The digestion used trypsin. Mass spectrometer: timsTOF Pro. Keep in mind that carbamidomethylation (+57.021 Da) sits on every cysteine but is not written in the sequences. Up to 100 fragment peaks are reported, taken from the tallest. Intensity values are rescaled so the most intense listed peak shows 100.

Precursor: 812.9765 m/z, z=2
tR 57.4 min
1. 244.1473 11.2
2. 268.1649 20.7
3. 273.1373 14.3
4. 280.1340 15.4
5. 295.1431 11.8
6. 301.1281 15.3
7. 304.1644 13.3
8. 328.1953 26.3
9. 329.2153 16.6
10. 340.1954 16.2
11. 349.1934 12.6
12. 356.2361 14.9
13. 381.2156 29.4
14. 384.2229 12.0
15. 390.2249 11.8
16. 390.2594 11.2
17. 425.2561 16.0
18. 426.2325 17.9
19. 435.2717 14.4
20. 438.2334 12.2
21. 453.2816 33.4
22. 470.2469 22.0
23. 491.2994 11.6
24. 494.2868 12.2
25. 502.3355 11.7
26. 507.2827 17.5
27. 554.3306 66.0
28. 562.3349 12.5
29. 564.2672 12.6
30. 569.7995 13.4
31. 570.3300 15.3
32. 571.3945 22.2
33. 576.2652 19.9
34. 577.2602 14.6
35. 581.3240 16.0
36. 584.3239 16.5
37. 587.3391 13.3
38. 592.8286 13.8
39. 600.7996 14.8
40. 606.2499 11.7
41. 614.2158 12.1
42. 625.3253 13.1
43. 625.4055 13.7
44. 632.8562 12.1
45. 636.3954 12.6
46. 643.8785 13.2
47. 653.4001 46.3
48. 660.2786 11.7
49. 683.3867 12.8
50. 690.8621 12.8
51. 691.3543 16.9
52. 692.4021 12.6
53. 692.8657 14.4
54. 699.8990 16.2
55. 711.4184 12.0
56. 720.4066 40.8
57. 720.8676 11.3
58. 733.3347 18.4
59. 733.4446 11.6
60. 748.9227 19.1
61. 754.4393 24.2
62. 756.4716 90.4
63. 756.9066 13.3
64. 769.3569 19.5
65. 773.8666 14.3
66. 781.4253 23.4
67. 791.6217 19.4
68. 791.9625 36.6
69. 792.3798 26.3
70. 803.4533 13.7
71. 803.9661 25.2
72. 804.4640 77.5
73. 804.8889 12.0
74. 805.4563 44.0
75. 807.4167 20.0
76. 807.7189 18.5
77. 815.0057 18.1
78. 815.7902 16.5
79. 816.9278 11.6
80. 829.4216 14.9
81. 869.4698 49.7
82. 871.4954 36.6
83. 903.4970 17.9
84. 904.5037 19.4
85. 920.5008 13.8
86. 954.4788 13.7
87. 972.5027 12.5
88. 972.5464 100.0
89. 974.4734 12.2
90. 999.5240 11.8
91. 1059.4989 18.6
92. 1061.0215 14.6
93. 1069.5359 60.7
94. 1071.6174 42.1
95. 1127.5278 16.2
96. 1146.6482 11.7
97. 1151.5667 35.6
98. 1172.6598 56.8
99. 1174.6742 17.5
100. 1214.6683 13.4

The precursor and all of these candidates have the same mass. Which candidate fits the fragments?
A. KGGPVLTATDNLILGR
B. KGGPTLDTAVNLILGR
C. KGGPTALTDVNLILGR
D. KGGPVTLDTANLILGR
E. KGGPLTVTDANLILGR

Chosen: E (KGGPLTVTDANLILGR). b and y ions matched in the spectrum: 7 for A, 7 for B, 5 for C, 9 for D and 15 for E.

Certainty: confident
Peak labels:
| m/z | ion |
|---|---|
| 268.16 | int. GPL |
| 328.20 | y3-NH3 |
| 340.20 | b4 |
| 426.23 | b9-H2O²⁺ |
| 435.27 | b5-H2O |
| 453.28 | b5 |
| 554.33 | b6 |
| 571.39 | y5 |
| 584.32 | b12²⁺ |
| 625.41 | a7 |
| 653.40 | b7 |
| 683.39 | y13-NH3²⁺ |
| 711.42 | y14-H2O²⁺ |
| 720.41 | y14²⁺ |
| 748.92 | y15²⁺ |
| 754.44 | b8 |
| 756.47 | y7 |
| 803.97 | precursor-H2O²⁺ |
| 804.46 | precursor-NH3²⁺ |
| 869.47 | b9 |
| 871.50 | y8 |
| 972.55 | y9 |
| 1071.62 | y10 |
| 1172.66 | y11 |